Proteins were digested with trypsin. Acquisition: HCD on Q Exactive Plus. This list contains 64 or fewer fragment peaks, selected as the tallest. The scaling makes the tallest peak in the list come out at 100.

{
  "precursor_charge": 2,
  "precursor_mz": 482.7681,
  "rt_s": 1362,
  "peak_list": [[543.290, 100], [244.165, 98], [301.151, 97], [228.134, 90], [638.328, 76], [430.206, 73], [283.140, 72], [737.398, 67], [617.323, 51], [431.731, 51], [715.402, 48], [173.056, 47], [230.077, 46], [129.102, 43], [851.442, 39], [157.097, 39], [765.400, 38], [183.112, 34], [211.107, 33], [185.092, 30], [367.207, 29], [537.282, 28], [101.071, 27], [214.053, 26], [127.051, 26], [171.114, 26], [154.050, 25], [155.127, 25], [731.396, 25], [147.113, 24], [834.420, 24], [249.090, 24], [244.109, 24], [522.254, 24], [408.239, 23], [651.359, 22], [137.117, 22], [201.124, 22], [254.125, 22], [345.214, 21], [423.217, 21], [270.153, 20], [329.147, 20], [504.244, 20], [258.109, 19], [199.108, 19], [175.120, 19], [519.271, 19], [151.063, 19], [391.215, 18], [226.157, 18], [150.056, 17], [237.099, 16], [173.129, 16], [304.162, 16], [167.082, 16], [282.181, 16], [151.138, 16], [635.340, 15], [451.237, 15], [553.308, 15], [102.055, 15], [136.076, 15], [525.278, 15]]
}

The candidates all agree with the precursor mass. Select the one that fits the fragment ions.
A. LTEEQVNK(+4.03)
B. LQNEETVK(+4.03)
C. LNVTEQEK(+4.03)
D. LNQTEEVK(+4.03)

C; LNVTEQEK(+4.03).

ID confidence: very high
Peak assignments: 101.07 = imm Q, 102.06 = imm E, 151.14 = y1, 211.11 = b2-NH3, 228.13 = b2, 391.22 = y3-NH3, 408.24 = y3, 519.27 = y4-H2O, 537.28 = y4, 638.33 = y5, 737.40 = y6, 834.42 = y7-NH3, 851.44 = y7